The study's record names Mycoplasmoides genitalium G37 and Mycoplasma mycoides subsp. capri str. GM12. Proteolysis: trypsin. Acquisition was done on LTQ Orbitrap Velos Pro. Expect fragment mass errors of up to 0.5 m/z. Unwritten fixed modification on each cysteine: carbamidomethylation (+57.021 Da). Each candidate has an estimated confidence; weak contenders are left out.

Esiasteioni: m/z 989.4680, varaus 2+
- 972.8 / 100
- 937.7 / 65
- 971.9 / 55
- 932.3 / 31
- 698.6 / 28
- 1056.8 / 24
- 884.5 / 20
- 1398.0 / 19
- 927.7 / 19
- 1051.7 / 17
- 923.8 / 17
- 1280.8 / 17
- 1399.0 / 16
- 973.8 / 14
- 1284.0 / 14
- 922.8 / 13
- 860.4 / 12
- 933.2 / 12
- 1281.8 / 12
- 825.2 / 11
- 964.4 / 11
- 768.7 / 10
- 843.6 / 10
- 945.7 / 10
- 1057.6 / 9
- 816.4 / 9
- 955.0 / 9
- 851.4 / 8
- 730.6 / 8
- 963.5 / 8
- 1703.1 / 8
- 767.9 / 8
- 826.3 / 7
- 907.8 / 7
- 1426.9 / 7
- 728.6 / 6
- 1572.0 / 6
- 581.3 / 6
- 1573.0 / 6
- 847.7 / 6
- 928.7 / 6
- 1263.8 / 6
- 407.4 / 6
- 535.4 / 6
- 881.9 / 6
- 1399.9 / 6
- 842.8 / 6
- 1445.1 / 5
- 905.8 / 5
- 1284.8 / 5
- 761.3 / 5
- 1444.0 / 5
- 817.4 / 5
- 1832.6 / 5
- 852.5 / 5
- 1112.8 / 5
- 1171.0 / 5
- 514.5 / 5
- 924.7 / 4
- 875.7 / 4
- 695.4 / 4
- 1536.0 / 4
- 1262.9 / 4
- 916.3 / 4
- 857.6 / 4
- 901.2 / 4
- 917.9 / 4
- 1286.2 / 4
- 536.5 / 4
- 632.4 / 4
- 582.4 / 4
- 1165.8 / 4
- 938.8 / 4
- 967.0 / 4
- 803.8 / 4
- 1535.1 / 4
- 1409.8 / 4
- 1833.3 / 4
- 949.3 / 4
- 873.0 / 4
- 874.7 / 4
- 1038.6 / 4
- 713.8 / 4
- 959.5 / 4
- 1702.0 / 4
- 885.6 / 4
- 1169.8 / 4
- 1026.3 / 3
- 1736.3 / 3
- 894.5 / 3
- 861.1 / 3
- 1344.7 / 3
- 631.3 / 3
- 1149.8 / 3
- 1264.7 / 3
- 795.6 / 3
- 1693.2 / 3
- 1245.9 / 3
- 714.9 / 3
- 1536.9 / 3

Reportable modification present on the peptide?
No, nothing to report.

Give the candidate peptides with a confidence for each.
DTLNHNNIENDYQFLK
Match confidence: 99%

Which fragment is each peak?
407.4 (y(3) +FLK) | 698.6 (y(5) +YQ) | 927.7 (y(7) +ND) | 1056.8 (y(8) +E) | 1169.8 (y(9) +I) | 1284.0 (y(10) +N) | 1398.0 (y(11) +N) | 1535.1 (y(12) +H) | 825.2 (y(13)²⁺ +N) | 932.3 (y(15)²⁺ +TL) | 922.8 (b(8)) | 1051.7 (b(9) +E) | 1165.8 (b(10) +N) | 1280.8 (b(11) +D) | 1572.0 (b(13) +YQ) | 795.6 (y(6)-H2O) | 1262.9 (b(11)-H2O) | 1263.8 (b(11)-NH3) | 1426.9 (b(12)-NH3) | 1702.0 (b(14)-NH3) | 928.7 (y(7) iso1) | 1057.6 (y(8) iso1) | 1264.7 (b(11)-NH3 iso1) | 1281.8 (b(11) iso1) | 1284.8 (y(10) iso1) | 1399.0 (y(11) iso1) | 1536.0 (y(12) iso1) | 1573.0 (b(13) iso1)

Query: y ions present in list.
y3, y5, y7, y8, y9, y10, y11, y12, y13 and y15.

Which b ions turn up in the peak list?
b8, b9, b10, b11 and b13.